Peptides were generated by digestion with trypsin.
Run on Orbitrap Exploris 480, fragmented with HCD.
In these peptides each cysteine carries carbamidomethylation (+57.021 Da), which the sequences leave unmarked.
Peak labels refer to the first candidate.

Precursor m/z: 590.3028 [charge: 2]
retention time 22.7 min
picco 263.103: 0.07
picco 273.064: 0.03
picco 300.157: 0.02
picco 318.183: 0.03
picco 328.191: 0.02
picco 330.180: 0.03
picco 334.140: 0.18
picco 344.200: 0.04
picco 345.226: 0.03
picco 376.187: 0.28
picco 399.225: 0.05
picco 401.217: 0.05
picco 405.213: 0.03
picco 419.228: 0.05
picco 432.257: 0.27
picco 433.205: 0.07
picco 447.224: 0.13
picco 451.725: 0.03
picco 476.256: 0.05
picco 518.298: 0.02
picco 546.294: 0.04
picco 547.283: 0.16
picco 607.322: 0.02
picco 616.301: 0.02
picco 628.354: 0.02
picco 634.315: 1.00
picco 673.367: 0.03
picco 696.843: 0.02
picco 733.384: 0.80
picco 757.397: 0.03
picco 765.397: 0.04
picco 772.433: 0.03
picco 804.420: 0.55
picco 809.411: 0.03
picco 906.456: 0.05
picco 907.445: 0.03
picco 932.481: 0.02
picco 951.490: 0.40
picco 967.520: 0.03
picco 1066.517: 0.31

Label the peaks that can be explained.
mz,ion
634.315,y6
733.384,y7
804.420,y8
951.490,y9
1066.517,y10
376.187,b3
432.257,y4
334.140,int. DFA
547.283,y5
447.224,b4
433.205,int. DFAV
263.103,int. DF
419.228,a4
546.294,b5
318.183,int. FAV
345.226,y3
405.213,int. FAVS
616.301,y6-H2O
518.298,a5

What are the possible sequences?
IDFAVSDSIGR [almost certain]

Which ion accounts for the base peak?
The m/z 634.315 peak is y6, meaning the last 6 residues (SDSIGR), charge 1+.

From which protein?
Threonine--tRNA ligase (thrS, Q1D6E3), residues 473 to 483.

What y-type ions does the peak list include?
y3, y4, y5, y6, y7, y8, y9 and y10.